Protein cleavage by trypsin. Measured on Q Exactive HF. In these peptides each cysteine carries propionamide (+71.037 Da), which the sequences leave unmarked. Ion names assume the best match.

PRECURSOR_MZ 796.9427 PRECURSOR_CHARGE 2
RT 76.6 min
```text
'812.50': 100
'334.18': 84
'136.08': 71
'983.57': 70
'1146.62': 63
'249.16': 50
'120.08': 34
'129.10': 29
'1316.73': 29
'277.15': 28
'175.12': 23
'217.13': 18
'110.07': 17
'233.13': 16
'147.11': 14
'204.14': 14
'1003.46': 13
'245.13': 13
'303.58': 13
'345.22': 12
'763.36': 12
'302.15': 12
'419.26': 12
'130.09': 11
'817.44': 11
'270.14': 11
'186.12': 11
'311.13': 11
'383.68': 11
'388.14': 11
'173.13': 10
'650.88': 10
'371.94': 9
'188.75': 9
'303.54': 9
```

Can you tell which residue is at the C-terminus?
Arginine, R.

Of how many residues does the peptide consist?
Its length is 15 residues.

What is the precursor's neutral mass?
1591.871 Da. Working: subtract the proton mass 1.00728 from the m/z, then multiply by 2.

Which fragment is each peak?
* 812.50 = y8
* 334.18 = b3
* 136.08 = Y immonium
* 983.57 = y10
* 1146.62 = y11
* 249.16 = a2
* 1316.73 = y13
* 277.15 = b2
* 175.12 = y1
* 345.22 = y3

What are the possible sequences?
YLGLYGNPLSVAGLR (99%)

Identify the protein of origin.
Leucine-rich repeat-containing protein 14 (LRRC14, A5PJJ5), residues 397 to 411.

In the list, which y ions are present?
y1, y3, y8, y10, y11 and y13.

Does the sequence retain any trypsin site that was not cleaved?
It has none.

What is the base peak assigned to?
That peak, m/z 812.50, is y8: the last 8 residues (PLSVAGLR), charge 1+.